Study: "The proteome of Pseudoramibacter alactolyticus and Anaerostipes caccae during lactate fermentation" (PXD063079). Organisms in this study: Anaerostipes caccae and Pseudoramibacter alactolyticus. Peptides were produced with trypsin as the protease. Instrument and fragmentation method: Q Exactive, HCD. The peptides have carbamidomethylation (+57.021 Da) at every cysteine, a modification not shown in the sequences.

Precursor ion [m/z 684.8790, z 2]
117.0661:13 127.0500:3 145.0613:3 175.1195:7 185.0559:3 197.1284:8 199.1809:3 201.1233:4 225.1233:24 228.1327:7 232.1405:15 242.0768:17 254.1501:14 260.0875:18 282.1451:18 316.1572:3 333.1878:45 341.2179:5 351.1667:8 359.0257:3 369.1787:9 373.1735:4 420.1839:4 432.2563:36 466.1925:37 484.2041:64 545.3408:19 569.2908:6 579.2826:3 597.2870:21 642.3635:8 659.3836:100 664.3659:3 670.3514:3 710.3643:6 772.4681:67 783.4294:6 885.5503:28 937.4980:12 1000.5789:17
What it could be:
* [-17.0265]-QLGSDLINLVTGR [firm, 99%]
Modified residues: cyclisation to pyroglutamate on the N-terminus | Chemical formula: C59H101N17O20 | Precursor mass error: +1.9 ppm | Share of listed intensity explained: 95% | Cleavages seen: 11 of 12 | Organism: Anaerostipes caccae | Neutral mass: 1367.743 Da | Residues whose order the peaks leave open: Q1-L2
Fragment ions:
| m/z | ion |
|---|---|
| 175.1195 | y1 |
| 232.1405 | y2 |
| 333.1878 | y3 |
| 432.2563 | y4 |
| 545.3408 | y5 |
| 659.3836 | y6 |
| 772.4681 | y7 |
| 885.5503 | y8 |
| 1000.5789 | y9 |
| 225.1233 | b2 |
| 282.1451 | b3 |
| 369.1787 | b4 |
| 484.2041 | b5 |
| 597.2870 | b6 |
| 937.4980 | b9 |
| 642.3635 | y6-NH3 |
| 351.1667 | b4-H2O |
| 466.1925 | b5-H2O |
| 579.2826 | b6-H2O |
| 197.1284 | a2 |
| 254.1501 | a3 |
| 569.2908 | a6 |
| 117.0661 | int. GS-CO |
| 127.0500 | int. GS-H2O |
| 145.0613 | int. GS |
| 201.1233 | int. VT |
| 228.1327 | int. IN |
| 242.0768 | int. GSD-H2O |
| 260.0875 | int. GSD |
| 341.2179 | int. LIN |
| 373.1735 | int. LGSD |